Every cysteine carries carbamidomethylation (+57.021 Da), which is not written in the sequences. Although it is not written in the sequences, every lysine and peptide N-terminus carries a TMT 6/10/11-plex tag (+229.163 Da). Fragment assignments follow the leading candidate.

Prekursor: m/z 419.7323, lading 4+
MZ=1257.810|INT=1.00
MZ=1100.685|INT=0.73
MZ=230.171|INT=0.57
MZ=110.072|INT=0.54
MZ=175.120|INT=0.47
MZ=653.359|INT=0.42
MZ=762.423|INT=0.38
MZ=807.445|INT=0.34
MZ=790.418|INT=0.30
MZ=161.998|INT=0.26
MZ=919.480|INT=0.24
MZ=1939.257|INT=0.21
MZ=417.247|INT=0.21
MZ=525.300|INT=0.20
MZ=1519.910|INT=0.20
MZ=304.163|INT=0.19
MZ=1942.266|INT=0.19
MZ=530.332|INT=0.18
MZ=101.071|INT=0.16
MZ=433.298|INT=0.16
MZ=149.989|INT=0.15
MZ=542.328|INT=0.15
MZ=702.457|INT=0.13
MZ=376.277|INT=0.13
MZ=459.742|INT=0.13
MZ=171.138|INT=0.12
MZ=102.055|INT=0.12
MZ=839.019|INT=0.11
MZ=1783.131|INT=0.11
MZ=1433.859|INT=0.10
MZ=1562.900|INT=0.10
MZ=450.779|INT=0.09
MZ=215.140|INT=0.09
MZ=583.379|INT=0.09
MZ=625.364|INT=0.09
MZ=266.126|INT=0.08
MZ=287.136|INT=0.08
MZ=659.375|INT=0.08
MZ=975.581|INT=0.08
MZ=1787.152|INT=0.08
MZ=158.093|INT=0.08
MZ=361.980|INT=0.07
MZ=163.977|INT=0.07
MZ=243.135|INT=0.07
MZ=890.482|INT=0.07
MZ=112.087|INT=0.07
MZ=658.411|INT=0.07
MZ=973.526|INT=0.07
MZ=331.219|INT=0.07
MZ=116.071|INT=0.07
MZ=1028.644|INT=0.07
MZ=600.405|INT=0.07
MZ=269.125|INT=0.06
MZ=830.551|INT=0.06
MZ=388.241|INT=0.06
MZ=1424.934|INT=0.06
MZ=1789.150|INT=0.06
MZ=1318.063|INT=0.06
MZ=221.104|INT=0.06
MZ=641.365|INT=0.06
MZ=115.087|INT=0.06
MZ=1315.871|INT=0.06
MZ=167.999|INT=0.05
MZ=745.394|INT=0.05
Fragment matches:
101.071: immonium Q
102.055: immonium E
110.072: immonium H
112.087: immonium R-NH3
158.093: y1-NH3
175.120: y1
230.171: cleaved tag
287.136: y2-NH3
304.163: y2
388.241: b2
417.247: y3
459.742: b6++
525.300: b3
530.332: y4
625.364: a4
641.365: y5-H2O
653.359: b4
659.375: y5
762.423: a5
790.418: b5
Peptide matches:
  GTHQHQVELIER (0.98)
Modified residues: only the fixed ones
Share of listed intensity explained: 41%
Cleavages seen: 10 of 11
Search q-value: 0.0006
Protein: E3 ubiquitin-protein ligase BRE1A (RNF20, Q5VTR2)
Location: 414-425
Protein's organism: Homo sapiens
Observed mass: 1674.900 Da
Residues the ladder does not order: G1-T2

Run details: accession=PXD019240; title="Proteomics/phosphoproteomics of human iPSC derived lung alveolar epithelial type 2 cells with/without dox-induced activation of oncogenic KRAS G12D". The sample was obtained from Homo sapiens. The sample: strain: iPSC line with NKX2-1 GFP and SFTPC tdTomato reporters; material: iPSC-derived alveolar epithelial type 2 cells; genotype: doxycycline-inducible KRAS G12D in AAVS1; extract: whole proteome; tmt mix: doxycycline vs vehicle. Proteolysis was carried out with trypsin. Instrument | Q Exactive HF-X. Processing: isotope clusters collapsed and converted to charge 1; other peaks left as measured.